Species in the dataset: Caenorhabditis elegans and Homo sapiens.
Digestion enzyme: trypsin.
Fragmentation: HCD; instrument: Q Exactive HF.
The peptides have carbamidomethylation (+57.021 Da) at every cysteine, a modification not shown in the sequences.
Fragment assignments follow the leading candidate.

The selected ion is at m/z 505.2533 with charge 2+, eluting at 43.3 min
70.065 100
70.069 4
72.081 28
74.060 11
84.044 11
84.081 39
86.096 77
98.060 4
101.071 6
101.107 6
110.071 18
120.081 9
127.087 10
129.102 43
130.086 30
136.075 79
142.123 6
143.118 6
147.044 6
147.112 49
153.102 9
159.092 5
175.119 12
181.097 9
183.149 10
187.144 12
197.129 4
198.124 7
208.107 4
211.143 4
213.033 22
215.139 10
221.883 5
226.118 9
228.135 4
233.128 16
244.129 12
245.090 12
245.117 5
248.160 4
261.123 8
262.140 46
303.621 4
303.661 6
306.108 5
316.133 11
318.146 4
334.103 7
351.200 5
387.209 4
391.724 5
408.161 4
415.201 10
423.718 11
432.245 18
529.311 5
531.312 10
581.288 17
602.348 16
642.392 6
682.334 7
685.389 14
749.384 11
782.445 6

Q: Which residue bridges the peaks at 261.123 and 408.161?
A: Gap: 147.038 | Match: methionine (M) with oxidation | Residue mass: 147.035

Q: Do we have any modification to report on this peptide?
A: Yes, the peptide has oxidation on M3 and deamidation on N8.

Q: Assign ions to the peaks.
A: imm(P) at 70.065, imm(V) at 72.081, imm(K-NH3) at 84.081, imm(L/I) at 86.096, imm(K) at 101.107, y1-H2O at 129.102, y1-NH3 at 130.086, imm(Y) at 136.075, y1 at 147.112, internal AVG at 228.135, a2 at 233.128, y2-H2O at 244.129, b2 at 261.123, y2 at 262.140, internal PM[Oxidation]A at 316.133, internal M[Oxidation]AV at 318.146, y8-CH4SO²⁺ at 391.724, b3 at 408.161, internal PM[Oxidation]AV at 415.201, y8²⁺ at 423.718, y4 at 432.245, y5 at 531.312, y6 at 602.348, y7-CH4SO at 685.389, y7 at 749.384

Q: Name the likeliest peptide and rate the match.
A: YPM[Oxidation]AVGLN[Deamidated]K - high, 99%

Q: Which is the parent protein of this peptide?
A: Large ribosomal subunit protein eL36 (RPL36, Q9Y3U8, Homo sapiens), residues 5 to 13.

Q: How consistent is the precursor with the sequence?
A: With a calculated m/z of 505.2548, the error comes to -2.9 ppm.

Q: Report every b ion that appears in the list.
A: b2 and b3.

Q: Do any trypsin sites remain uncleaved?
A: No missed sites.